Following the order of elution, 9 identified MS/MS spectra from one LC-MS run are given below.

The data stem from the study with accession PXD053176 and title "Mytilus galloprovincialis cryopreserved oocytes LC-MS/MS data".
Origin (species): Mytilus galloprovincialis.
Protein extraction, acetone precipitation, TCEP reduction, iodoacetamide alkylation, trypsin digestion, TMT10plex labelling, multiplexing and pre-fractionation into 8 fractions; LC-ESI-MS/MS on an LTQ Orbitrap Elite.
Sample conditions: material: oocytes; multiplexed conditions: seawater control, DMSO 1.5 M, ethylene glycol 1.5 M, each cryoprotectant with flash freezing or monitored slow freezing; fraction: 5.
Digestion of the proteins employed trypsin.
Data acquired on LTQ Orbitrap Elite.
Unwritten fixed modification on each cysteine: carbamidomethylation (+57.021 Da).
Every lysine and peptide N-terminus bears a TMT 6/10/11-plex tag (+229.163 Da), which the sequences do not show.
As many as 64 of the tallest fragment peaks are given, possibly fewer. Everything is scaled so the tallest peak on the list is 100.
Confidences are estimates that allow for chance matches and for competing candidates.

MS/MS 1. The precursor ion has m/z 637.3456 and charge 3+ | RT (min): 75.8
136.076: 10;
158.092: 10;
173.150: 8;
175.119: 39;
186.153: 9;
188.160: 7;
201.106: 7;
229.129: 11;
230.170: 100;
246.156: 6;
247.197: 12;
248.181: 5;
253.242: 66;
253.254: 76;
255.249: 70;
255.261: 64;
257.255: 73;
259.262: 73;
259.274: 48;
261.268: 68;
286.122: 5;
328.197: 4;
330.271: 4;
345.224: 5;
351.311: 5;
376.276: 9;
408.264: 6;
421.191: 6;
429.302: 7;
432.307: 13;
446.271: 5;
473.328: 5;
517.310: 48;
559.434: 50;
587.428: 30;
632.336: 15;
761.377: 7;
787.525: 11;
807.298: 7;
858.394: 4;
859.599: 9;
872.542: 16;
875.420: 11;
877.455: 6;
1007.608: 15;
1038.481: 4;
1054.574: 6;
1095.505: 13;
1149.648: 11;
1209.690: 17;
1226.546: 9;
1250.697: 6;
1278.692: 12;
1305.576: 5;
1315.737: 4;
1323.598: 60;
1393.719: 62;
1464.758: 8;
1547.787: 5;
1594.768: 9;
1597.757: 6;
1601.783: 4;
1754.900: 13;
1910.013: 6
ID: KPMGYNEDATVAR
Estimated probability: 99%
Backbone bonds with an ion: 12 of 12
Fragment ions:
* 175.119 = y1 +R
* 246.156 = y2 +A
* 345.224 = y3 +V
* 446.271 = y4 +T
* 517.310 = y5 +A
* 632.336 = y6 +D
* 761.377 = y7 +E
* 875.420 = y8 +N
* 1038.481 = y9 +Y
* 1095.505 = y10 +G
* 1226.546 = y11 +M
* 1323.598 = y12 +P
* 587.428 = b1 +K
* 408.264 = b3^2+ +PM
* 872.542 = b4 +G
* 1149.648 = b6 +YN
* 1278.692 = b7 +E
* 1393.719 = b8 +D
* 1464.758 = b9 +A
* 158.092 = y1-NH3
* 229.129 = y2-NH3
* 328.197 = y3-NH3
* 858.394 = y8-NH3
* 1305.576 = y12-H2O
* 1547.787 = b10-H2O
* 559.434 = a1
* 787.525 = a3
* 1250.697 = a7
* 1910.013 = prec
* 286.122 = internal-PMG
* 136.076 = Imm-Y
* 230.170 = tag ion

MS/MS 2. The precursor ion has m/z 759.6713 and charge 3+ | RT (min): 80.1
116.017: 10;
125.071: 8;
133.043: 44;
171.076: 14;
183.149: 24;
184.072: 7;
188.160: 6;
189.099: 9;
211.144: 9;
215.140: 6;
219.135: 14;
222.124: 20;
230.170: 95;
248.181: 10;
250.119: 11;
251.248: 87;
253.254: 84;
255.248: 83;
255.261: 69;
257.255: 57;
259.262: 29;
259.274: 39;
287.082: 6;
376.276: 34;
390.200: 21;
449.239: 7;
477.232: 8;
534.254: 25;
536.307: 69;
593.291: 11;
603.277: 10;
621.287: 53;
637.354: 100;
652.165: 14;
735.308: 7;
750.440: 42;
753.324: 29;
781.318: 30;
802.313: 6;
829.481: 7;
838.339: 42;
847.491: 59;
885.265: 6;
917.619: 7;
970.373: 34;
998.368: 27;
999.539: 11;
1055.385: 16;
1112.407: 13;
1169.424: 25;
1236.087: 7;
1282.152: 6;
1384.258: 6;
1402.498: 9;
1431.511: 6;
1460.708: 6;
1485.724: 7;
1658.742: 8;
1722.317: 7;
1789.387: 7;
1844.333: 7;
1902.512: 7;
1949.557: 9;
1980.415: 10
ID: CSGSCGCGGGCTPLTCK
Estimated probability: 99%
Backbone bonds with an ion: 15 of 16
Fragment ions:
* 376.276 = y1 +K
* 536.307 = y2 +C
* 637.354 = y3 +T
* 750.440 = y4 +L
* 847.491 = y5 +P
* 390.200 = b1 +C
* 477.232 = b2 +S
* 534.254 = b3 +G
* 621.287 = b4 +S
* 781.318 = b5 +C
* 838.339 = b6 +G
* 998.368 = b7 +C
* 1055.385 = b8 +G
* 1112.407 = b9 +G
* 1169.424 = b10 +G
* 829.481 = y5-H2O
* 603.277 = b4-H2O
* 449.239 = a2
* 593.291 = a4
* 753.324 = a5
* 970.373 = a7
* 133.043 = Imm-C(cam)
* 230.170 = tag ion

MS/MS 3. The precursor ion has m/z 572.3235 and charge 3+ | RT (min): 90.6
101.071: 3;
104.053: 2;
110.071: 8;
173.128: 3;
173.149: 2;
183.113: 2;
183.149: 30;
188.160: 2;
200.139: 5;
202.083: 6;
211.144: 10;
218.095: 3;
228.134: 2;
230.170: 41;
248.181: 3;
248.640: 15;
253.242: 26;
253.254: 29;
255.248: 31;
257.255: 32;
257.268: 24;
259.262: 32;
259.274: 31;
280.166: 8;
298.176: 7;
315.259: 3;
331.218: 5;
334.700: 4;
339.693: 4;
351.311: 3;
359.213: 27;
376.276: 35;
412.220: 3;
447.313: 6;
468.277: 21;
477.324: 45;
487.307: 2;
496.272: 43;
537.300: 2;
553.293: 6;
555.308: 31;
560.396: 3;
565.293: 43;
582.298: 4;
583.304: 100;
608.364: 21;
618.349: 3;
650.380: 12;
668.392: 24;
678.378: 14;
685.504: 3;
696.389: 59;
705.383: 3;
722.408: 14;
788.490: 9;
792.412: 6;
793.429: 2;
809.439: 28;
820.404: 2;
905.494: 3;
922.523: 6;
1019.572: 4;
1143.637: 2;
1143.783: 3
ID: EHSLPLSNMTK
Estimated probability: 99%
Backbone bonds with an ion: 10 of 10
Fragment ions:
* 376.276 = y1 +K
* 477.324 = y2 +T
* 608.364 = y3 +M
* 722.408 = y4 +N
* 809.439 = y5 +S
* 922.523 = y6 +L
* 1019.572 = y7 +P
* 359.213 = b1 +E
* 496.272 = b2 +H
* 248.640 = b2^2+
* 583.304 = b3 +S
* 696.389 = b4 +L
* 705.383 = y4-NH3
* 792.412 = y5-NH3
* 905.494 = y6-NH3
* 565.293 = b3-H2O
* 678.378 = b4-H2O
* 339.693 = b4-H2O^2+
* 331.218 = a1
* 468.277 = a2
* 555.308 = a3
* 668.392 = a4
* 183.149 = internal-LP-CO
* 202.083 = internal-SN
* 211.144 = internal-LP
* 280.166 = internal-SLP-H2O
* 298.176 = internal-SLP
* 412.220 = internal-PLSN
* 104.053 = Imm-M
* 110.071 = Imm-H
* 230.170 = tag ion

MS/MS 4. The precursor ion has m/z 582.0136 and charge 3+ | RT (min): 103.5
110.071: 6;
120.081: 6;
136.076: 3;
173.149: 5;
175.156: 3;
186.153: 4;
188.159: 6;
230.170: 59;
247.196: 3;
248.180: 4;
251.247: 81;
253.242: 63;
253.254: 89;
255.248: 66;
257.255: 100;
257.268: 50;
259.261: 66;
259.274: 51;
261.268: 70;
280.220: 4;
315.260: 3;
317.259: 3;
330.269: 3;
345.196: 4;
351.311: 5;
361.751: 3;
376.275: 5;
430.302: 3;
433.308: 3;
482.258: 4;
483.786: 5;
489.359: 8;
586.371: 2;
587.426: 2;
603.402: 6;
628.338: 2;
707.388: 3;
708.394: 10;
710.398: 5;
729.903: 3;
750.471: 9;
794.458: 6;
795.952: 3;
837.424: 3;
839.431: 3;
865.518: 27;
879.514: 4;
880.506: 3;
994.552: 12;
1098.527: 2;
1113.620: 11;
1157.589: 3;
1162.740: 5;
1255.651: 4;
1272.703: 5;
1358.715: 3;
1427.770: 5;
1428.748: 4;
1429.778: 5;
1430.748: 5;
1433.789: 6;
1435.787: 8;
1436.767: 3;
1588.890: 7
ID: KYDEFNKL
Estimated probability: 90%
Backbone bonds with an ion: 5 of 7
Fragment ions:
* 489.359 = y2 +KL
* 603.402 = y3 +N
* 750.471 = y4 +F
* 879.514 = y5 +E
* 1157.589 = y7 +YD
* 587.426 = b1 +K
* 865.518 = b3 +YD
* 994.552 = b4 +E
* 1255.651 = b6 +FN
* 628.338 = b6^2+
* 586.371 = y3-NH3
* 120.081 = Imm-F
* 136.076 = Imm-Y
* 230.170 = tag ion

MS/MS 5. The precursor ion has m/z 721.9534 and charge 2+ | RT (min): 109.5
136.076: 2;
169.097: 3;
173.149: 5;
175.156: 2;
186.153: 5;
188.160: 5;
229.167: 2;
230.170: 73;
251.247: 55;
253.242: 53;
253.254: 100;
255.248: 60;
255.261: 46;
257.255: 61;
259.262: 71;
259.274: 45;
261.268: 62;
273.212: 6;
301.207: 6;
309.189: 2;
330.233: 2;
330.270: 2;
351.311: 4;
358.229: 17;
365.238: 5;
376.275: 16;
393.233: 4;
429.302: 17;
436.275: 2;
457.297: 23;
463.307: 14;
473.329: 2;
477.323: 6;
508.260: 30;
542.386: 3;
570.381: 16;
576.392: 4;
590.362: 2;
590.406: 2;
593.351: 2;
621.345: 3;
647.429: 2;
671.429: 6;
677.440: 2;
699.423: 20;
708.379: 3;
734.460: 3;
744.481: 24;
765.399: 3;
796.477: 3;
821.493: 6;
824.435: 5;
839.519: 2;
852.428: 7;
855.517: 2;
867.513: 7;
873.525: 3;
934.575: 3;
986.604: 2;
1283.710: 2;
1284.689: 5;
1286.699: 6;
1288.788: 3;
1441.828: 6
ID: AGVLEPAISK
Estimated probability: 99%
Backbone bonds with an ion: 9 of 9
Fragment ions:
* 376.275 = y1 +K
* 463.307 = y2 +S
* 576.392 = y3 +I
* 647.429 = y4 +A
* 744.481 = y5 +P
* 873.525 = y6 +E
* 986.604 = y7 +L
* 301.207 = b1 +A
* 358.229 = b2 +G
* 457.297 = b3 +V
* 570.381 = b4 +L
* 699.423 = b5 +E
* 796.477 = b6 +P
* 867.513 = b7 +A
* 855.517 = y6-H2O
* 273.212 = a1
* 330.233 = a2
* 429.302 = a3
* 542.386 = a4
* 671.429 = a5
* 839.519 = a7
* 230.170 = tag ion
Likely also present: YDISGSLTK, charge 2, m/z 721.42; its peaks: y2 477.323, b2 508.260, y3 590.406, b3 621.345, y4 677.440, b4 708.379, y5 734.460, b5 765.399, y6 821.493, b6 852.428, y7 934.575

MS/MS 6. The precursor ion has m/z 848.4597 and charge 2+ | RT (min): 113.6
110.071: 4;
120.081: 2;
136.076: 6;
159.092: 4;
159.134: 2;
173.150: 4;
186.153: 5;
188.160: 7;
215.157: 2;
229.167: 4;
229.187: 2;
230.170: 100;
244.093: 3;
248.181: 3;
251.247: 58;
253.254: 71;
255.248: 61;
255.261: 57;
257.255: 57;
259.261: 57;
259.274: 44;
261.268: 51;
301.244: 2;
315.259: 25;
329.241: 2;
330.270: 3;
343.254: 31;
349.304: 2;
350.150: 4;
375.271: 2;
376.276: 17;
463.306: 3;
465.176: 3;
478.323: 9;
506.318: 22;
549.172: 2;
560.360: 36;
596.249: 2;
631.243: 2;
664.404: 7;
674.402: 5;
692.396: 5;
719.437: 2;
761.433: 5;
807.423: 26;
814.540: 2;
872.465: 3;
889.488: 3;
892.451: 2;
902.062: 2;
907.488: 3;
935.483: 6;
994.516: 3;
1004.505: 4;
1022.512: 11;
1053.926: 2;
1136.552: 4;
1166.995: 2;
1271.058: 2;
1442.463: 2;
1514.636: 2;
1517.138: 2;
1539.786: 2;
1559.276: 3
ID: LYWDQSNPSK
Estimated probability: 99%
Backbone bonds with an ion: 9 of 9
Fragment ions:
* 376.276 = y1 +K
* 463.306 = y2 +S
* 560.360 = y3 +P
* 674.402 = y4 +N
* 761.433 = y5 +S
* 889.488 = y6 +Q
* 343.254 = b1 +L
* 506.318 = b2 +Y
* 692.396 = b3 +W
* 807.423 = b4 +D
* 935.483 = b5 +Q
* 1022.512 = b6 +S
* 1136.552 = b7 +N
* 872.465 = y6-NH3
* 315.259 = a1
* 478.323 = a2
* 664.404 = a3
* 907.488 = a5
* 994.516 = a6
* 465.176 = internal-YWD
* 136.076 = Imm-Y
* 159.092 = Imm-W
* 230.170 = tag ion

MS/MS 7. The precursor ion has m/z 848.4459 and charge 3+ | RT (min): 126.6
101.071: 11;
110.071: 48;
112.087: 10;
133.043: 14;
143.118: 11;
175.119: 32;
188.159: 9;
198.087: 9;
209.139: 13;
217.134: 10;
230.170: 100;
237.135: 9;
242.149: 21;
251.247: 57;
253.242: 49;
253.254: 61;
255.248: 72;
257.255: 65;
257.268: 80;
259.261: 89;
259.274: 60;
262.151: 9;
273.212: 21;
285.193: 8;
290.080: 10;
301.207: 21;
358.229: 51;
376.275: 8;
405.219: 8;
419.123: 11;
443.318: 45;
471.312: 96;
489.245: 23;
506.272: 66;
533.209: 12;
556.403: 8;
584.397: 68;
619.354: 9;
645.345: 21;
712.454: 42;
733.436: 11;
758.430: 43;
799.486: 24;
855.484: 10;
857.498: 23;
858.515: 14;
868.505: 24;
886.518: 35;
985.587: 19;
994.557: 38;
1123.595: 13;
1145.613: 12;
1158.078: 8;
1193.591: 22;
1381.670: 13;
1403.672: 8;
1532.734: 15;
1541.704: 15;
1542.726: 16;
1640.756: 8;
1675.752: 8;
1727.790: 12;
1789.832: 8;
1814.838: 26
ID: AGILQSSVCEEEHVLRPFSR
Estimated probability: 99%
Backbone bonds with an ion: 13 of 19
Fragment ions:
* 175.119 = y1 +R
* 262.151 = y2 +S
* 506.272 = y4 +PF
* 301.207 = b1 +A
* 358.229 = b2 +G
* 471.312 = b3 +I
* 584.397 = b4 +L
* 712.454 = b5 +Q
* 799.486 = b6 +S
* 886.518 = b7 +S
* 985.587 = b8 +V
* 1145.613 = b9 +C
* 1532.734 = b12 +EEE
* 489.245 = y4-NH3
* 645.345 = y5-NH3
* 758.430 = y6-NH3
* 857.498 = y7-NH3
* 994.557 = y8-NH3
* 1123.595 = y9-NH3
* 1541.704 = y12-NH3
* 1814.838 = y15-NH3
* 868.505 = b7-H2O
* 273.212 = a1
* 443.318 = a3
* 556.403 = a4
* 209.139 = internal-HV-CO
* 237.135 = internal-HV
* 242.149 = internal-LQ
* 290.080 = internal-CE
* 419.123 = internal-CEE
* 101.071 = Imm-Q
* 110.071 = Imm-H
* 112.087 = Imm-R-NH3
* 133.043 = Imm-C(cam)
* 230.170 = tag ion

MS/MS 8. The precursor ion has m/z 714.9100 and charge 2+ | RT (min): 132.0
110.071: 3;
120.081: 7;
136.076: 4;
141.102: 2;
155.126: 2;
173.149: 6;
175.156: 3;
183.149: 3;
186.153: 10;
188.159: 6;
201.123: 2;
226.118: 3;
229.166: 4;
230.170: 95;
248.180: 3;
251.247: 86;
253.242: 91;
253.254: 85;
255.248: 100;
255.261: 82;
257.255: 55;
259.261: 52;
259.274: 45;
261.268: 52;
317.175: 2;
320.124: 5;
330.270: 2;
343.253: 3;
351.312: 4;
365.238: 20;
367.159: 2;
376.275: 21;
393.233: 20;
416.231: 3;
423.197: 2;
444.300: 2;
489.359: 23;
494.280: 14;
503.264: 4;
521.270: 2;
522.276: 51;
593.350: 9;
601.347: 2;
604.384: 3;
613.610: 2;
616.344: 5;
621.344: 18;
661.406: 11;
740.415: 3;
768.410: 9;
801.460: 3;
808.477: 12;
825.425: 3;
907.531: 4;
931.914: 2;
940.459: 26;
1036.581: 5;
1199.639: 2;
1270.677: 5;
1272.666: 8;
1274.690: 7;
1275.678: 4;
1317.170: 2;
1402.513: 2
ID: YEVFGDLK
Estimated probability: 99%
Backbone bonds with an ion: 7 of 7
Fragment ions:
* 376.275 = y1 +K
* 489.359 = y2 +L
* 604.384 = y3 +D
* 661.406 = y4 +G
* 808.477 = y5 +F
* 1036.581 = y7 +EV
* 393.233 = b1 +Y
* 522.276 = b2 +E
* 621.344 = b3 +V
* 768.410 = b4 +F
* 825.425 = b5 +G
* 940.459 = b6 +D
* 365.238 = a1
* 494.280 = a2
* 593.350 = a3
* 740.415 = a4
* 320.124 = internal-FGD
* 120.081 = Imm-F
* 136.076 = Imm-Y
* 230.170 = tag ion

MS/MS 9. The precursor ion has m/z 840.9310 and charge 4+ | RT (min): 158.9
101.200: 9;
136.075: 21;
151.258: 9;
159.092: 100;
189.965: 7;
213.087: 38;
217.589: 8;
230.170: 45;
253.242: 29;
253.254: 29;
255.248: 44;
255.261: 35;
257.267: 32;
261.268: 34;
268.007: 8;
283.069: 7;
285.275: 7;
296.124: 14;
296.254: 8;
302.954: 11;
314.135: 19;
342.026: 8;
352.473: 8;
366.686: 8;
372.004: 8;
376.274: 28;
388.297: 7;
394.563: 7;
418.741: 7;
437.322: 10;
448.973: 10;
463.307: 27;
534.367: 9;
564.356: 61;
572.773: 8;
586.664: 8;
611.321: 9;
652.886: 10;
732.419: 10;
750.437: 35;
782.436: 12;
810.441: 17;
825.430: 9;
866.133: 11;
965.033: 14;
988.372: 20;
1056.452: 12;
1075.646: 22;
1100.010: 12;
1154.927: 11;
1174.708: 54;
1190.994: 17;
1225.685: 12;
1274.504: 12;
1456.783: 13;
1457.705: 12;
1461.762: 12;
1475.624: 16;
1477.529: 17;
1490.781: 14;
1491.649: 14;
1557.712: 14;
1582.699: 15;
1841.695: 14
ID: YKPEVVWSDGEWEAPDTYWTSK
Estimated probability: 90%
Backbone bonds with an ion: 7 of 21
Fragment ions:
* 376.274 = y1 +K
* 463.307 = y2 +S
* 564.356 = y3 +T
* 750.437 = y4 +W
* 1075.646 = b5
* 1174.708 = b6 +V
* 810.441 = b10^2+
* 732.419 = y4-H2O
* 296.124 = internal-PDT-H2O
* 314.135 = internal-PDT
* 611.321 = internal-PEVVW
* 136.075 = Imm-Y
* 159.092 = Imm-W
* 230.170 = tag ion